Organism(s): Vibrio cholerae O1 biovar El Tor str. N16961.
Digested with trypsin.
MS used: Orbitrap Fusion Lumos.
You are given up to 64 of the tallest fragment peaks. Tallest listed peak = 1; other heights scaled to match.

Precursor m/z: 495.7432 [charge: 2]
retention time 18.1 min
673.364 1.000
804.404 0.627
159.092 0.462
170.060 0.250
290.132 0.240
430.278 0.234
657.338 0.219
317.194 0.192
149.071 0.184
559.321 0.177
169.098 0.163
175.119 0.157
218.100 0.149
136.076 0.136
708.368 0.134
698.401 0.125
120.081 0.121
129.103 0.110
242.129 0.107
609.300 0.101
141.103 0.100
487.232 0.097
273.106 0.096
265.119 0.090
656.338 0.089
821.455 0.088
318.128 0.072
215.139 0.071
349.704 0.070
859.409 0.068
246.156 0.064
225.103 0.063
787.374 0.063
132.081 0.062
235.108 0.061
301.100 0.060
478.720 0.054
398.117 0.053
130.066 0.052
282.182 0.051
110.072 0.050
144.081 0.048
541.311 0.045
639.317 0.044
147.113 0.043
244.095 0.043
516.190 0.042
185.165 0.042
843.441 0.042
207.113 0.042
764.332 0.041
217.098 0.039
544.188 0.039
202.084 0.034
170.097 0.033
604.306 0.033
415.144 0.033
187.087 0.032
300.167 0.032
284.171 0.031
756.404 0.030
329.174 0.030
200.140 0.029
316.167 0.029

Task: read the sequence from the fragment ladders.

Precursor: m/z 495.7432; charge: 2+; neutral mass: 989.472 Da.

The y ions, taken from the C-terminus, build up from water plus a proton (19.018):
y1 175.119: +156.101 = R
y2 246.156: +71.037 = A
y3 317.194: +71.038 = A
y4 430.278: +113.084 = L/I
y5 559.321: +129.043 = E
y6 673.364: +114.043 = N
y7 804.404: +131.040 = M
MH+ minus the last y ion: 186.08 = W

We match the spectrum to WMNEIAAR, calculated mass 989.475 Da. The mass differences alone cannot distinguish L from I.

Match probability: 0.99
Explained peaks:
175.119  y1
246.156  y2
317.194  y3
430.278  y4
559.321  y5
673.364  y6
804.404  y7
318.128  b2
300.167  y3-NH3
541.311  y5-H2O
656.338  y6-NH3
787.374  y7-NH3
415.144  b3-NH3
544.188  b4-NH3
290.132  a2
487.232  precursor-NH3++
244.095  int(NE)
159.092  Imm-W